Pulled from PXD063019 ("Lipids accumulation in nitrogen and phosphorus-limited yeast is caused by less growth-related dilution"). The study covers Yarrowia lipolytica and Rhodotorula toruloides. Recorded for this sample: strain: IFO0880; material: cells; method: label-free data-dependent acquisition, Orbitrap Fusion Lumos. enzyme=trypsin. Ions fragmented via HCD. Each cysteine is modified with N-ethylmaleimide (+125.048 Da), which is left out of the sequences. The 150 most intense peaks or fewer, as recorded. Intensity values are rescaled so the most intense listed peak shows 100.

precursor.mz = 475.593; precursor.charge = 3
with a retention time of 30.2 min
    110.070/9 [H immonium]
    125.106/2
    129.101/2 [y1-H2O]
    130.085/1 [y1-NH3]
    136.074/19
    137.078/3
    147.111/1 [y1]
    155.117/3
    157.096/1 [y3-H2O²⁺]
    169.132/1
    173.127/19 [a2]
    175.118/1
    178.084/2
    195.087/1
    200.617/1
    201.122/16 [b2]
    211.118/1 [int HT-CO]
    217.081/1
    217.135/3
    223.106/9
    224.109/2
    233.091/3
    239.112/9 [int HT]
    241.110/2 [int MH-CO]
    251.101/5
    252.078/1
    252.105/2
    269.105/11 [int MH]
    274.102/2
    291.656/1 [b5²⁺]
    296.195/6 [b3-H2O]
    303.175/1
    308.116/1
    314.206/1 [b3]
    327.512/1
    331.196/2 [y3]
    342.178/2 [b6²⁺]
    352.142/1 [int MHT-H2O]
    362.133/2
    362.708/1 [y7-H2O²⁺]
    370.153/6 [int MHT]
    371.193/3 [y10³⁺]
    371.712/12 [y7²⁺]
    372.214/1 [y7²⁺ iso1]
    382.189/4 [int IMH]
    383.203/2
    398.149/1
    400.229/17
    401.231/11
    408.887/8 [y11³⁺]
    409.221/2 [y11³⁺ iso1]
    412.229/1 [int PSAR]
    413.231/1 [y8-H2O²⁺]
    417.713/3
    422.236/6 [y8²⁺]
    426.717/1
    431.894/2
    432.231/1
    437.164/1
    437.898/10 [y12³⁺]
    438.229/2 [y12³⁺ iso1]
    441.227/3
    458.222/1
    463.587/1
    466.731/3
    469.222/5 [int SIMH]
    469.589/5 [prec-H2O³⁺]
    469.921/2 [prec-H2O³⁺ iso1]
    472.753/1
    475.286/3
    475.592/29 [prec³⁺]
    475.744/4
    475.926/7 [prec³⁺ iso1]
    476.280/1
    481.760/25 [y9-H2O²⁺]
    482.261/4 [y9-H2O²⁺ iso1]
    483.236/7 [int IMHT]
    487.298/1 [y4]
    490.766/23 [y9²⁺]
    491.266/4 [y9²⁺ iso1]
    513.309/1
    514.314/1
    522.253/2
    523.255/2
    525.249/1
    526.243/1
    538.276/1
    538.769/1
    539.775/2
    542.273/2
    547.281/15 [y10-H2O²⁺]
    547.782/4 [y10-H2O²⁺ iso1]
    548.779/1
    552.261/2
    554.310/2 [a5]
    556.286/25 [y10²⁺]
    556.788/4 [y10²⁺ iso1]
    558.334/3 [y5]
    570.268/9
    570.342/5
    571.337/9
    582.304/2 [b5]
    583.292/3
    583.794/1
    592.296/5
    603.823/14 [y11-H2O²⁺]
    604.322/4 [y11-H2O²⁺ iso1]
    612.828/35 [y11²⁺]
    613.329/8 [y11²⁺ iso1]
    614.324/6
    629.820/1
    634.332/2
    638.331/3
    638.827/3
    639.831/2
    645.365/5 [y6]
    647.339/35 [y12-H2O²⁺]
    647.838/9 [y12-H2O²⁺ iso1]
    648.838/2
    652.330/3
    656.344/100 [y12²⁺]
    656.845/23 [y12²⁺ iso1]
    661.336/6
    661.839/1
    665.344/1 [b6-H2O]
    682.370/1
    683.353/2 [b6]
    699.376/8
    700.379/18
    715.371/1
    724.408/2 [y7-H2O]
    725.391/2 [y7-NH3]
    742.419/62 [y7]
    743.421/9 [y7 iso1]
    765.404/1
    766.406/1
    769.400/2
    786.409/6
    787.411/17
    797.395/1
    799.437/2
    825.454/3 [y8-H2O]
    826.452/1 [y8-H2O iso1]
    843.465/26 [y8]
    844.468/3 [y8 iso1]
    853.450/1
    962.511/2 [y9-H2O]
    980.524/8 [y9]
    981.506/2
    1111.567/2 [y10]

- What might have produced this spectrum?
  LSIMHTPSARPSK
ID confidence: 0.99